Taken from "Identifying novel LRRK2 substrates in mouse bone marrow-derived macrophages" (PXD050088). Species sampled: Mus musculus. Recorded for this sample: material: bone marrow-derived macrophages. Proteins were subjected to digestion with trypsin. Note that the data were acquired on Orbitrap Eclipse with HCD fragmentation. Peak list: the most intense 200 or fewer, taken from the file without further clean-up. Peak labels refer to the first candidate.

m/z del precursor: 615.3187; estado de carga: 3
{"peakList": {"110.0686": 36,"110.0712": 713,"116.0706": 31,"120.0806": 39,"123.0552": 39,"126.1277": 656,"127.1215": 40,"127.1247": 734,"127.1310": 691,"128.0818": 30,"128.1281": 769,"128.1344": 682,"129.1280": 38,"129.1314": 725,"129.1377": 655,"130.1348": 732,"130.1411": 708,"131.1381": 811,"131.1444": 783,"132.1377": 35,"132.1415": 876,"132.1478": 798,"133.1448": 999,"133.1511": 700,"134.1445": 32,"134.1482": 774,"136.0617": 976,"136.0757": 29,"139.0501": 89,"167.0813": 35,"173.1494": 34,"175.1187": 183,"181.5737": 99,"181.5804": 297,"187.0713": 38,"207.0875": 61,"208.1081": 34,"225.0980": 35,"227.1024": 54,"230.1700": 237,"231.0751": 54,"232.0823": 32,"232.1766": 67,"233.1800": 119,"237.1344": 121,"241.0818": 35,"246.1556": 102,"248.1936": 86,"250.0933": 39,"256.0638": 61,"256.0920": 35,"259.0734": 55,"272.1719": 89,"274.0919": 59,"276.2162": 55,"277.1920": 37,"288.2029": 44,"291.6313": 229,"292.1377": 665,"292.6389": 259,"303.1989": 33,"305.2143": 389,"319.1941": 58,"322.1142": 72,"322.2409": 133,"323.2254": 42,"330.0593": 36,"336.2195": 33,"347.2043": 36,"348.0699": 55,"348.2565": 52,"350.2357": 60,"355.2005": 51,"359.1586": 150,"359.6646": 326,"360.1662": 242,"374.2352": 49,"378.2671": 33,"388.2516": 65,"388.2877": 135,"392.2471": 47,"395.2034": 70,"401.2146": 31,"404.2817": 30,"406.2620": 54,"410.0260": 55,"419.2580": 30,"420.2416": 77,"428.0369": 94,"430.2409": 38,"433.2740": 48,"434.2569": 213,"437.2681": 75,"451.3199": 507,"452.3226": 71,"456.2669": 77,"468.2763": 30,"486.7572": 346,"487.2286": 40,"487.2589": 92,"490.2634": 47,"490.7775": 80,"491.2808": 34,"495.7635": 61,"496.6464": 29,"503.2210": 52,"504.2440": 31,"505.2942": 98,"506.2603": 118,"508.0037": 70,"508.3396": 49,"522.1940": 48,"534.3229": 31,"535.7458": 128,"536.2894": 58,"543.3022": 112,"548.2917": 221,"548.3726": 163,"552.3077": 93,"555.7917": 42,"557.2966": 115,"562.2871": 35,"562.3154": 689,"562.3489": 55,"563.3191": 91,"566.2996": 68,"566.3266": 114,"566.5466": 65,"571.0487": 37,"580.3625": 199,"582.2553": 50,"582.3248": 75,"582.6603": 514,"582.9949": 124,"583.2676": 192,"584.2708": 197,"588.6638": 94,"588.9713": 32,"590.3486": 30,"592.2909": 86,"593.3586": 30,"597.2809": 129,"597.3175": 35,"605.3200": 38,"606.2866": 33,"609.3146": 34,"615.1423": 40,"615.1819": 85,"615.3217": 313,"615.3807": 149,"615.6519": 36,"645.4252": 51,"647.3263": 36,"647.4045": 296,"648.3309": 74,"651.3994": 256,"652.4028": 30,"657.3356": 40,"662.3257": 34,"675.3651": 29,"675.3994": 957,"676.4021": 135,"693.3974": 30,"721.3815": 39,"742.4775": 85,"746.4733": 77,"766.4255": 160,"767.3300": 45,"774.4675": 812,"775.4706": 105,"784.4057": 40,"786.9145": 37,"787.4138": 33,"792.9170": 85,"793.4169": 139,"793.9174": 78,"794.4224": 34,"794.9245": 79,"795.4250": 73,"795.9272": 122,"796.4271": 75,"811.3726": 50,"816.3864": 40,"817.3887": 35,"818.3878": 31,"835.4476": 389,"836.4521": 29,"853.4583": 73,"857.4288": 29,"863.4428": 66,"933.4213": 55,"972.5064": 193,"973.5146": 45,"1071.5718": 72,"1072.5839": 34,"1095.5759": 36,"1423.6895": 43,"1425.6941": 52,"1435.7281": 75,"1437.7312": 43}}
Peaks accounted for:
110.0712: immonium H
126.1277: reporter ion
127.1215: reporter ion
127.1247: reporter ion
127.1310: reporter ion
128.1281: reporter ion
128.1344: reporter ion
129.1280: reporter ion
129.1314: reporter ion
129.1377: reporter ion
130.1348: reporter ion
130.1411: reporter ion
131.1381: reporter ion
131.1444: reporter ion
132.1377: reporter ion
132.1415: reporter ion
132.1478: reporter ion
133.1448: reporter ion
133.1511: reporter ion
134.1445: reporter ion
134.1482: reporter ion
187.0713: internal DA
237.1344: internal VH
305.2143: intact tag
406.2620: a1
434.2569: b1
451.3199: y1
452.3226: y1 iso1
456.2669: b6^2
486.7572: y6-H3PO4^2
487.2589: y6-H3PO4^2 iso1
490.7775: b7-H3PO4^2
491.2808: b7-H3PO4^2 iso1
505.2942: b2
534.3229: a3
535.7458: y6^2
536.2894: y7-H3PO4^2
548.2917: b8-H3PO4^2
562.3154: b3
562.3489: y2-H2O
563.3191: b3 iso1
580.3625: y2
582.6603: parent-H3PO4^3
582.9949: parent-H3PO4^3 iso1
597.2809: b8^2
609.3146: parent-H2O^3
615.3217: parent^3
615.6519: parent^3 iso1
647.4045: a4
648.3309: b10-H3PO4^2
651.3994: y3
652.4028: y3 iso1
675.3994: b4
676.4021: b4 iso1
746.4733: a5
766.4255: y4
774.4675: b5
775.4706: b5 iso1
835.4476: y5-H3PO4
836.4521: y5-H3PO4 iso1
933.4213: y5
972.5064: y6-H3PO4
973.5146: y6-H3PO4 iso1
1071.5718: y7-H3PO4
1072.5839: y7-H3PO4 iso1
1095.5759: b8-H3PO4
Call: [TMTpro]-EAGIVHS[Phospho]DAEK[TMTpro] (confidence 99%)
Mods: a TMTpro tag on the N-terminus, phosphorylation on S7 and a TMTpro tag on K11
Chemical formula: C64[13C]14H129N16[15N]4O28P
Theoretical neutral mass: 1842.9374 Da
Share of listed intensity explained: 66%
Backbone bonds with an ion: 10 of 10
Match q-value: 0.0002
Organism: Mus musculus
Measured neutral mass: 1842.934 Da